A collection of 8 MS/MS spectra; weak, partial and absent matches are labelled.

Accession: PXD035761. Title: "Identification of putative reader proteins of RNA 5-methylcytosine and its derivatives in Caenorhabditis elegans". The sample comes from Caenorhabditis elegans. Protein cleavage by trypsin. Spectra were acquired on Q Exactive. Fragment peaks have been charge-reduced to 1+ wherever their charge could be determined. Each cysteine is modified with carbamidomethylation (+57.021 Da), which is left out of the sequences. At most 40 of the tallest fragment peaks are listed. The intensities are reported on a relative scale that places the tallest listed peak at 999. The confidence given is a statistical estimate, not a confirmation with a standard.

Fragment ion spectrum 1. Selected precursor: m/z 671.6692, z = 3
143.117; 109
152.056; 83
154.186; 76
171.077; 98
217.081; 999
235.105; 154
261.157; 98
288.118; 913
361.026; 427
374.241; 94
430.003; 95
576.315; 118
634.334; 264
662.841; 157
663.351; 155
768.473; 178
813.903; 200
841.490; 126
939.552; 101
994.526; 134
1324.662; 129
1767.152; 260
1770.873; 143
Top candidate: TDAVSSQGPCALLHAMLNK (99%)
Fragment annotation: b2 = 217.08, y2 = 261.16, b3 = 288.12, y3 = 374.24, y5 = 576.32, y11^2 = 634.33, y12^2 = 662.84, y15^2 = 813.90, y8 = 939.55, y12 = 1324.66

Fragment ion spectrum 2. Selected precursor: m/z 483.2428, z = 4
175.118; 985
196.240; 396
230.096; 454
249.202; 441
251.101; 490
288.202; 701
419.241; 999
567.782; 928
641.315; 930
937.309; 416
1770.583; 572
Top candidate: ALRDYERETFETMIR (90%)
Fragment annotation: y1 = 175.12, y2 = 288.20, y3 = 419.24, b9^2 = 567.78, b10^2 = 641.32

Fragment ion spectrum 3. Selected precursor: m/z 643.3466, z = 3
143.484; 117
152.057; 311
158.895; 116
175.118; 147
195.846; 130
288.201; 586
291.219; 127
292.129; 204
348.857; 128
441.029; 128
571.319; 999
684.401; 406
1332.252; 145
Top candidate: YQAEGAGILNNILPADIR (90%)
Fragment annotation: y1 = 175.12, y2 = 288.20, b2 = 292.13, y5 = 571.32, y6 = 684.40

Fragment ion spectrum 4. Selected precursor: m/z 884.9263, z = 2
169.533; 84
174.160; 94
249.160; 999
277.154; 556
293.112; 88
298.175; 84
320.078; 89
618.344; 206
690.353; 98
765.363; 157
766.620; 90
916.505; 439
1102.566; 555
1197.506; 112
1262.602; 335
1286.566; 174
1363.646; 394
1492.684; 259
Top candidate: LYETCGEGLQGAELTK (90%)
Fragment annotation: a2 = 249.16, b2 = 277.15, internal-YE = 293.11, y6 = 618.34, y9 = 916.51, y11 = 1102.57, y12 = 1262.60, y13 = 1363.65, y14 = 1492.68

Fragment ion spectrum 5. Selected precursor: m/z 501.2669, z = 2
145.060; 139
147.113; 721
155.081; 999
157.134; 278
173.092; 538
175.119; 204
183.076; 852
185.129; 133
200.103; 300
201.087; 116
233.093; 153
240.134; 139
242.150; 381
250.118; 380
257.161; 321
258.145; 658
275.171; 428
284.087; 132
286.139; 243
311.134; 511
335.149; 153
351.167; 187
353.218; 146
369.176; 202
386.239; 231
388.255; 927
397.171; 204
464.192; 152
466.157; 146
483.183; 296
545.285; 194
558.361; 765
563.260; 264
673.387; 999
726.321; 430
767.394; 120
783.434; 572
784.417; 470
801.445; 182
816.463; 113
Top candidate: EAQDGILQK (99%)
Fragment annotation: y1 = 147.11, a2 = 173.09, b2-18 = 183.08, internal-AQ = 200.10, b2 = 201.09, internal-LQ = 242.15, y2-18 = 257.16, y2-17 = 258.15, y2 = 275.17, internal-DGI = 286.14, b3-18 = 311.13, y3 = 388.26, b5-18 = 483.18, y5 = 558.36, y6 = 673.39, y7-18 = 783.43, y7-17 = 784.42, y7 = 801.45

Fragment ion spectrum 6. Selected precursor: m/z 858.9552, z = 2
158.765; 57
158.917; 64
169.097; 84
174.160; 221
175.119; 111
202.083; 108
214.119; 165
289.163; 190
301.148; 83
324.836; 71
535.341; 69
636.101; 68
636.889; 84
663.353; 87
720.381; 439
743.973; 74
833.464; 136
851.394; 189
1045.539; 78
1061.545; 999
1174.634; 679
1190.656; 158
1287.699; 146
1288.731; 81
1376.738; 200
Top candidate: VNSELLNNLGNFINR (99%)
Fragment annotation: y1 = 175.12, internal-NS = 202.08, b2 = 214.12, y2 = 289.16, b3 = 301.15, y5 = 663.35, y6 = 720.38, y7 = 833.46, y9 = 1061.55, y10 = 1174.63, y11 = 1287.70

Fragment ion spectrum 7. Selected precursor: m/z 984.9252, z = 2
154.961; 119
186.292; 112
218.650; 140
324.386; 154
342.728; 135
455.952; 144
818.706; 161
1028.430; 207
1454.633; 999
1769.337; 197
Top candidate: GSSPDAPLDTPTCCTFSR (60%); or anything else (40%)
Fragment annotation: y8 = 1028.43, y12 = 1454.63

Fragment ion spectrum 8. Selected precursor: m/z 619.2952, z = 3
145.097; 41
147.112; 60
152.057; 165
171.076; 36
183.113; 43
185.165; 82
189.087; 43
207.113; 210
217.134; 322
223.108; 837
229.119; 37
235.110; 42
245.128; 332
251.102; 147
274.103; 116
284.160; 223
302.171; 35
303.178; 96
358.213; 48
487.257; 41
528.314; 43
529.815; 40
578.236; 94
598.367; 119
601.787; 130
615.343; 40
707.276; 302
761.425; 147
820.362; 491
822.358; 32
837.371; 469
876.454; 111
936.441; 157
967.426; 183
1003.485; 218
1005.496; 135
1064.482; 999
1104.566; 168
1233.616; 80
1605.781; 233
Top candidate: SYSGEVEVEDYPRPTK (99%)
Fragment annotation: y1 = 147.11, a2 = 223.11, b2 = 251.10, internal-SGE = 274.10, y5 = 598.37, y6 = 761.43, y7 = 876.45, y8 = 1005.50, y9 = 1104.57, y10 = 1233.62, y14 = 1605.78